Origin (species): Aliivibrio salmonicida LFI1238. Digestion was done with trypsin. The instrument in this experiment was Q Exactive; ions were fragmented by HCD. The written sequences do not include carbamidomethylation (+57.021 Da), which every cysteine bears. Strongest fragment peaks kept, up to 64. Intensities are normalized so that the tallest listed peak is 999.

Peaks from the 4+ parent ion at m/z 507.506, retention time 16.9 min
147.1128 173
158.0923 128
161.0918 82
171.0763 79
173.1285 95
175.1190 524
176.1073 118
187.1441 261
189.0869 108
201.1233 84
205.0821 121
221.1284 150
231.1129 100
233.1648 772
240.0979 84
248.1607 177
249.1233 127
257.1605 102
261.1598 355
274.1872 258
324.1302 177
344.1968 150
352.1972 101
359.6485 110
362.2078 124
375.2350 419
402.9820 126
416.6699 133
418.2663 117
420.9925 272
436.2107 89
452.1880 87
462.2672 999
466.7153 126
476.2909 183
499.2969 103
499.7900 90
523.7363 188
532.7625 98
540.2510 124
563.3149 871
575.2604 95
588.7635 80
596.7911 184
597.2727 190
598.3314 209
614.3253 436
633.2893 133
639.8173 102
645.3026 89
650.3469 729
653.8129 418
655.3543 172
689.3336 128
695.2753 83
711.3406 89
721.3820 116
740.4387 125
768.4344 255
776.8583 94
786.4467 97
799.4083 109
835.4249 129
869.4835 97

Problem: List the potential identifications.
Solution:
#1 IFTLHADHEQNASTSTVR - high

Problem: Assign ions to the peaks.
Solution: 158.0923 y_1-NH3 | 161.0918 internal-ST-CO | 171.0763 internal-ST-H2O | 173.1285 internal-TV-CO | 175.1190 y_1 | 189.0869 internal-ST | 201.1233 internal-TV | 221.1284 internal-FT-CO | 231.1129 internal-FT-H2O | 233.1648 a_2 | 249.1233 internal-FT | 257.1605 y_2-NH3 | 261.1598 b_2 | 274.1872 y_2 | 324.1302 internal-HAD | 344.1968 b_3-H2O | 352.1972 internal-TLH | 362.2078 b_3 | 375.2350 y_3 | 436.2107 b_11 3+ | 462.2672 y_4 | 532.7625 b_9 2+ | 563.3149 y_5 | 596.7911 b_10 2+ | 645.3026 b_11-NH3 2+ | 650.3469 y_6 | 653.8129 b_11 2+ | 689.3336 b_12 2+ | 721.3820 y_7 | 776.8583 y_14 2+ | 835.4249 y_8

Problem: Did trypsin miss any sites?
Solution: No missed sites.